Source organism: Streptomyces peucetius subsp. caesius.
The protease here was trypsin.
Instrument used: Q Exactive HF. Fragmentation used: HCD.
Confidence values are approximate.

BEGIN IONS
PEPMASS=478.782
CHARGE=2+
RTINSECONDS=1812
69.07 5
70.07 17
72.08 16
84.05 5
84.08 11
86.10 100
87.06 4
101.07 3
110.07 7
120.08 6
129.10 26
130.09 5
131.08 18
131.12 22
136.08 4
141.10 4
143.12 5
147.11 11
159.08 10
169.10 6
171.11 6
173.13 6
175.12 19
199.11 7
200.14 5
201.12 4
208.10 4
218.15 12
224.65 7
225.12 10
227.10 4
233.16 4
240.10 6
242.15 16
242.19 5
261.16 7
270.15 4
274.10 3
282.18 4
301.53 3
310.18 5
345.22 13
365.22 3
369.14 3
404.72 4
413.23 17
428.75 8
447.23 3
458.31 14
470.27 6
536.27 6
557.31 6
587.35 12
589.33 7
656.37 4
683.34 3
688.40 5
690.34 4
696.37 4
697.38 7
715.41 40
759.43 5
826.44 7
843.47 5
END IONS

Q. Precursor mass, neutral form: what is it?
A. The expression (m/z − 1.00728) × 2 evaluates to 955.549 Da.

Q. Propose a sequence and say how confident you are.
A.
* IQQELGIR - 99%

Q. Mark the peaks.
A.
86.10,L/I immonium
715.41,y6
175.12,y1
413.23,y7-H2O++
242.15,b2
458.31,y4
345.22,y3
587.35,y5
225.12,b2-NH3
826.44,y7-NH3
470.27,p-NH3++
171.11,internal LG
843.47,y7
143.12,internal LG-CO
84.05,E-H2O immonium
101.07,Q immonium